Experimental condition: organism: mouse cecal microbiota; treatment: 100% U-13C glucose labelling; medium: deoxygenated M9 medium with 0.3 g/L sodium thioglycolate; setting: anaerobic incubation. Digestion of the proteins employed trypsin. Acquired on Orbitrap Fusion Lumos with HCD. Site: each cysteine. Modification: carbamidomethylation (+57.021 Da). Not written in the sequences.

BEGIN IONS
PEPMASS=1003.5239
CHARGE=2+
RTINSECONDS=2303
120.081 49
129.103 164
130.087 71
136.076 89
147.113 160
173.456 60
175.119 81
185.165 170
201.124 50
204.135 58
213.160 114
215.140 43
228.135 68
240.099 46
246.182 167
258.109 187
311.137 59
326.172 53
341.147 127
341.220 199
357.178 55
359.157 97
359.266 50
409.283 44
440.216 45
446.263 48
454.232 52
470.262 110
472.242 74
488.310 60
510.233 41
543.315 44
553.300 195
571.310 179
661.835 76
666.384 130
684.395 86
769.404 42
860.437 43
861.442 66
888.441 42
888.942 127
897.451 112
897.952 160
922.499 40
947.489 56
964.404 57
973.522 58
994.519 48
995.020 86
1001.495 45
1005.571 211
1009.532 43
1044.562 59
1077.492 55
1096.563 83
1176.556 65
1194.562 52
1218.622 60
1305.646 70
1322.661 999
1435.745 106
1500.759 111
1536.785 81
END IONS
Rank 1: LVQETLPESSYRDEIVK (near certain)
Elemental formula: C88H144N22O31
Error: -1.8 ppm
Cleavages seen: 12 of 16
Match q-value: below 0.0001
Interpreted peaks: 147.11 (y1); 246.18 (y2); 359.27 (y3); 488.31 (y4); 922.50 (y7); 1009.53 (y8); 1096.56 (y9); 1322.66 (y11); 661.84 (y11^2+); 1435.75 (y12); 1536.79 (y13); 897.45 (y15^2+); 213.16 (b2); 341.22 (b3); 470.26 (b4); 571.31 (b5); 684.40 (b6); 129.10 (y1-H2O); 130.09 (y1-NH3); 1305.65 (y11-NH3); 888.44 (y15-H2O^2+); 888.94 (y15-NH3^2+); 553.30 (b5-H2O); 666.38 (b6-H2O); 185.17 (a2); 543.32 (a5); 994.52 (parent-H2O^2+); 995.02 (parent-NH3^2+); 215.14 (int. TL); 228.14 (int. VQ); 240.10 (int. QE-H2O); 258.11 (int. QE); 341.15 (int. QET-H2O); 357.18 (int. VQE); 359.16 (int. QET); 472.24 (int. QETL); 136.08 (Y immonium); 897.95 (y15^2+ isotope)